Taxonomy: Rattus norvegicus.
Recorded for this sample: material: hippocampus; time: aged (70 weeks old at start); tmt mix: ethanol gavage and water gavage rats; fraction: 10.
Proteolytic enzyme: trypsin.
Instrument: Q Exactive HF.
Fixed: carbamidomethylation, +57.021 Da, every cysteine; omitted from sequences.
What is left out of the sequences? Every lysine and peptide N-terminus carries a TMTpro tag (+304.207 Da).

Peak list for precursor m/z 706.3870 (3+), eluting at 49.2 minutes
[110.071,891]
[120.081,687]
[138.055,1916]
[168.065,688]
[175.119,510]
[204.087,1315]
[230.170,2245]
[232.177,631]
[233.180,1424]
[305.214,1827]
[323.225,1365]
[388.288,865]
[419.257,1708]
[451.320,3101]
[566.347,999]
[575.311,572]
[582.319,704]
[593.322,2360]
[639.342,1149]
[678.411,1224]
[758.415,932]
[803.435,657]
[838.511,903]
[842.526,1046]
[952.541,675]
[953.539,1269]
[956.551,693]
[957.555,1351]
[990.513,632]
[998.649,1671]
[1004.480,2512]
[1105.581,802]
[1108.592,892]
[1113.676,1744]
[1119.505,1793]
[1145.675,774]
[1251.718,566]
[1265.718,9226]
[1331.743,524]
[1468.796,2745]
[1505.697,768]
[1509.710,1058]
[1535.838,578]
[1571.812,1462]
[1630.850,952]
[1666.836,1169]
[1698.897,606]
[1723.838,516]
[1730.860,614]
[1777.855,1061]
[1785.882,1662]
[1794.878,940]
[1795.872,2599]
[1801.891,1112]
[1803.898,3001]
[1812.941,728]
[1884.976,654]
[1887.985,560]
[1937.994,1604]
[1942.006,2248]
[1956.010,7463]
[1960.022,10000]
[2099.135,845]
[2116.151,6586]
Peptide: NYGFW[Dioxidation]DKDK, probability 0.90
PTMs: dioxidation on W5; Chemical formula: C79[13C]21H148N16[15N]6O27; Mass error: -0.9 ppm; Share of listed intensity explained: 20%; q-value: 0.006; Source protein: Hyaluronan and proteoglycan link protein 1 (Hapln1, P03994); Organism: Rattus norvegicus
Matched peaks: {"451.320": "y(1)", "566.347": "y(2)", "998.649": "y(3)", "1113.676": "y(4)", "1331.743": "y(5)", "1535.838": "y(7)", "1698.897": "y(8)", "419.257": "b(1)", "582.319": "b(2)", "639.342": "b(3)", "1004.480": "b(5)", "1119.505": "b(6)", "1666.836": "b(8)", "120.081": "Imm-F", "305.214": "intact tag"}